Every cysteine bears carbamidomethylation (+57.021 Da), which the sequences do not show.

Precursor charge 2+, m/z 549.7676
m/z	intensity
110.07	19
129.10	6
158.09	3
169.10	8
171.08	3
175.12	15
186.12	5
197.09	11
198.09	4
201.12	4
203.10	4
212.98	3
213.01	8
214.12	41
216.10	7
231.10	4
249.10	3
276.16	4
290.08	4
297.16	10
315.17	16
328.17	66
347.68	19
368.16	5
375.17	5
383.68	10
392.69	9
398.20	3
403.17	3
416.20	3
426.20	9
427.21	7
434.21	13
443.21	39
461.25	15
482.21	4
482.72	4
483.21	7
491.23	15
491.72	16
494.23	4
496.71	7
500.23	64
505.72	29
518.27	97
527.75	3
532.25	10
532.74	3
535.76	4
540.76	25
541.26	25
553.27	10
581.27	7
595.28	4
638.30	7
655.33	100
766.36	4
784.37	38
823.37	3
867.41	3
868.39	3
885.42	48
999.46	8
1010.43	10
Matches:
- VNTEHGGQTR (0.99)
Mods: none | Calculated monoisotopic mass: 1097.5214 Da | Mass error: -0.7 ppm | Matched intensity: 81% | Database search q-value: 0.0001 | Stretches of unproven order: G7-Q8
Explained peaks:
ion	m/z
y6	655.33
y5	518.27
y6++	328.17
y9++	500.23
y8	885.42
b2	214.12
y8++	443.21
y7	784.37
parent-NH3++	541.26
parent-H2O++	540.76
imm(H)	110.07
y9-NH3++	491.72
b3	315.17
y1	175.12
y4	461.25
y9-H2O++	491.23
y8-H2O++	434.21
b2-NH3	197.09
y7-H2O++	383.68
b3-H2O	297.16
a5	553.27
b4-H2O	426.20
y7++	392.69
y9	999.46
int NT	216.10
b5	581.27
a2	186.12
int TEH	368.16
int TE	231.10
y7-H2O	766.36
int TE-CO	203.10
int NT-H2O	198.09
y1-NH3	158.09
y8-H2O	867.41
y8-NH3	868.39
b8	823.37

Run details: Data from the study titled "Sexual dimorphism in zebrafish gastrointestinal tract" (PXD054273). Biological source: Danio rerio. Recorded for this sample: material: gastrointestinal tract. Proteins were proteolysed with trypsin. MS instrument: Q Exactive HF | fragmentation: HCD.